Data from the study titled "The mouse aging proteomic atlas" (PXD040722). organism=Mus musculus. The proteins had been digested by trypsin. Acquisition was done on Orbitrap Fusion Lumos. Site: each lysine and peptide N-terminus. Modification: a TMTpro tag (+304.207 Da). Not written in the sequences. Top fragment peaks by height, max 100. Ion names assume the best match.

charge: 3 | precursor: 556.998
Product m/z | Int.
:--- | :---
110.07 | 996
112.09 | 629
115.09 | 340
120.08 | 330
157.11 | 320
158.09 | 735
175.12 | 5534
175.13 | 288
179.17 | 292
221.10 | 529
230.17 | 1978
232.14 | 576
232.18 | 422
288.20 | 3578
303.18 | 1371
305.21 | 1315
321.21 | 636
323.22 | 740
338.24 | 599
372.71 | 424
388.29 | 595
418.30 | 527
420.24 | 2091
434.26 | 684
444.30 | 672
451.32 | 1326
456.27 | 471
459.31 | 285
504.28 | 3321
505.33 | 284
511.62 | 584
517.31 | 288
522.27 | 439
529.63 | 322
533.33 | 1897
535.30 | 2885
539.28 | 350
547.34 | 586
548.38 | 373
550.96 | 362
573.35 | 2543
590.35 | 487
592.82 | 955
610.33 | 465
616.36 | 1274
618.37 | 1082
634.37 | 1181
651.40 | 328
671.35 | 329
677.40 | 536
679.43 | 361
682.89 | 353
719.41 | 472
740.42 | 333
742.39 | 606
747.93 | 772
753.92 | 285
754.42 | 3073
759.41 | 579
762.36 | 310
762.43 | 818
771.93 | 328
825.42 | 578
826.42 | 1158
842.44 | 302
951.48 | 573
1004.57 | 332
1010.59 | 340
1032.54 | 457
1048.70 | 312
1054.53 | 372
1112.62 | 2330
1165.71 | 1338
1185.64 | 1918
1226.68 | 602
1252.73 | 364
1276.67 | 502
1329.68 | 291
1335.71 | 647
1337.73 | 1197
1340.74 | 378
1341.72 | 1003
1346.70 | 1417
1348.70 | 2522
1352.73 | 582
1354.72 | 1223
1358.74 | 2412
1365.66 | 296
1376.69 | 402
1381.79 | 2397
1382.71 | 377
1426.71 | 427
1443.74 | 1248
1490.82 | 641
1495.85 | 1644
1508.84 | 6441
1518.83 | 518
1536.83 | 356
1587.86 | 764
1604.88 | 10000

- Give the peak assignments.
  * 175.12 = y1
* 288.20 = y2
* 504.28 = y4
* 1381.79 = b7
* 1165.71 = b5
* 305.21 = intact tag
* 618.37 = b3
* 747.93 = b8^2
* 158.09 = y1-17
* 434.26 = b1
* 112.09 = imm. R-17
* 547.34 = b2
* 1252.73 = b6
* 682.89 = b7-17^2
* 157.11 = y1-18
* 517.31 = y6-18^2

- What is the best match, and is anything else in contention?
  ELAKDSELR (very high)

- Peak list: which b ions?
  b1, b2, b3, b5, b6, b7 and b8.

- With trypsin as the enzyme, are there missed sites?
  Yes, 1: after K4.

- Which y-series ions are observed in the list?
  y1, y2 and y4.

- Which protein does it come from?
  KRR1 small subunit processome component homolog (Krr1, Q8BGA5), residues 226 to 234.